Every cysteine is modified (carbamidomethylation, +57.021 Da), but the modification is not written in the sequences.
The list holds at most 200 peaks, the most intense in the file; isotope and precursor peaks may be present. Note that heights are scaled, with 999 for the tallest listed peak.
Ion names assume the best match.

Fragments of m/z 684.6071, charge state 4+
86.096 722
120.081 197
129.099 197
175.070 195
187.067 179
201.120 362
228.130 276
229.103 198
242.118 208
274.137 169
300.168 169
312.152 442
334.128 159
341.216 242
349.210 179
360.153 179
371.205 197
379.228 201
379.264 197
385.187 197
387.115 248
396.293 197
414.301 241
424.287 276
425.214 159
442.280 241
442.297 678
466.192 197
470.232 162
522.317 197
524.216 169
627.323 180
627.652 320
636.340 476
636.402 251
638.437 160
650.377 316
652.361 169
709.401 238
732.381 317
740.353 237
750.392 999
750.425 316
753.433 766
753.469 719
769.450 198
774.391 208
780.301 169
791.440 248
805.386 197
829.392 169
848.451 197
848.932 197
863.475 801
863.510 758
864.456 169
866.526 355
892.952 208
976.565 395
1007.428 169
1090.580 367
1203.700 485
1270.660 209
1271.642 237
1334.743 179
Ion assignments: 349.210 y3 +TTK, 750.392 y7, 863.475 y8 +I, 976.565 y9 +I, 1203.700 y11 +LN, 1334.743 y12 +M, 442.297 b4, 866.526 b8, 1270.660 b12, 732.381 y7-H2O, 424.287 b4-H2O, 522.317 b5-NH3, 627.323 b12-NH3²⁺, 312.152 int PVD, 341.216 int LNI, 86.096 L/I immonium
Putative IDs:
#1 KISIPVDISDSDMMLNIINSSITTK | 90%
Chemical formula: C117H203N29O41S2 | Theoretical neutral mass: 2734.4133 Da | Precursor mass error: -5.1 ppm | Organism: Homo sapiens | Neutral mass: 2734.399 Da | Order not fixed by the main ion series: K1-I4, P5-I8, S9-D12, L15-N16, N19-I22, T23-K25

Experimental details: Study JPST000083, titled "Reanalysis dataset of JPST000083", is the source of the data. Species sampled: Homo sapiens. Sample details: strain: 414C2 induced pluripotent stem cell line; material: cells. The digest was prepared with trypsin. Data were collected on TripleTOF 5600.